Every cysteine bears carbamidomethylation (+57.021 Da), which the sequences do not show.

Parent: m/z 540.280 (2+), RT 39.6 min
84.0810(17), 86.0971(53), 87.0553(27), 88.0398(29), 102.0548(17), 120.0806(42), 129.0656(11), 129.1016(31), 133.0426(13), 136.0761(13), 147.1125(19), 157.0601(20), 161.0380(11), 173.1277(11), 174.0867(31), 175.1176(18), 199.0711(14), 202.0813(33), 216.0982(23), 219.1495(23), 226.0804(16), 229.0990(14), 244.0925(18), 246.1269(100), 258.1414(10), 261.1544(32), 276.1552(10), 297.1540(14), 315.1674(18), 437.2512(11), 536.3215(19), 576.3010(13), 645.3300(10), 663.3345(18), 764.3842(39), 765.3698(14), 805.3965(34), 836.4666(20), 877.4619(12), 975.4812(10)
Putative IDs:
1) NENSVVYVR, 90%
Elemental formula: C46H74N14O16 | Theoretical neutral mass: 1078.5407 Da | Matched intensity: 20% | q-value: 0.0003 | From protein: Protein phosphatase 2C homolog 4 (PTC4, P38089) | Taxon: Saccharomyces cerevisiae | Neutral mass: 1078.545 Da
Explained peaks:
a(1)+: 87.0553
E immonium: 102.0548
Y immonium: 136.0761
y(1)+: 175.1176
a(2)+: 216.0982
b(2)-H2O+: 226.0804
b(2)+: 244.0925
y(3)+: 437.2512
y(4)+: 536.3215
y(7)+: 836.4666

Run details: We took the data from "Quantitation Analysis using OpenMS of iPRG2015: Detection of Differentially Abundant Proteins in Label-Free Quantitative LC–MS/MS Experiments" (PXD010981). Sampled organism(s): Saccharomyces cerevisiae. The sample: strain: S288c (ATCC 204508); material: tryptic digest of whole cells with spiked-in protein digests; spike-in mixture: sample 1. Protein digestion was performed with trypsin. The peptide ions were fragmented by HCD; the mass spectrometer was Q Exactive.